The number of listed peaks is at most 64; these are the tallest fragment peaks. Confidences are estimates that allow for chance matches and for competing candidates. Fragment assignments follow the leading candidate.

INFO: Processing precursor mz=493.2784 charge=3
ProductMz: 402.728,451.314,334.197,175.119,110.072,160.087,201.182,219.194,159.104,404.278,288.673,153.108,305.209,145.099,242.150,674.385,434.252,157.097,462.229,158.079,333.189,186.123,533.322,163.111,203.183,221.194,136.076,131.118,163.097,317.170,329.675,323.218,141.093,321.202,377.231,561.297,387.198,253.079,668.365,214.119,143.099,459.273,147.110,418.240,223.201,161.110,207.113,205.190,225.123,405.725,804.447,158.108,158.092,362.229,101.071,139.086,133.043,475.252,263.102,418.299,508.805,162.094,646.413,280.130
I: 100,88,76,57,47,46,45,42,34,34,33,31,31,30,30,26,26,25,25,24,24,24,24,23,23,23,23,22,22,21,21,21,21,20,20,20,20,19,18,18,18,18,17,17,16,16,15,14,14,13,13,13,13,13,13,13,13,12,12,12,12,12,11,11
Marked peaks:
- y1 +R, 175.12
- y3 +GT, 333.19
- y4 +E, 462.23
- y5 +V, 561.30
- y6 +I, 674.39
- b2++ +[iTRAQ8plex]-RD, 288.67
- b4 +ID, 804.45
- b4++, 402.73
- b5++ +I, 459.27
- b6++ +V, 508.81
- y1-NH3, 158.09
Putative peptide: [iTRAQ8plex]-RDIDIVEGTR (firm)
Mods: an iTRAQ 8-plex tag on the N-terminus | Molecular formula: C55[13C]7H108N19[15N]O21 | Theoretical neutral mass: 1476.8203 Da | Share of listed intensity explained: 21% | Peptide ends: one end was not made by the enzyme | Residues whose order the peaks leave open: R1-D2, I3-D4, G8-T9

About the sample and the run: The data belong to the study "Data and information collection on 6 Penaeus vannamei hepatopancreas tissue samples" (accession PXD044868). Sample source (organism): Penaeus vannamei. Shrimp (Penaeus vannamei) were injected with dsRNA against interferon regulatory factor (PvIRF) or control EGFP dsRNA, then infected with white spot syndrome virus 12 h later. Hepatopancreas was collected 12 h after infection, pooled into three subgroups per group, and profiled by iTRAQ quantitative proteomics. Proteins were proteolysed with trypsin. What were the spectra measured on? Q Exactive HF.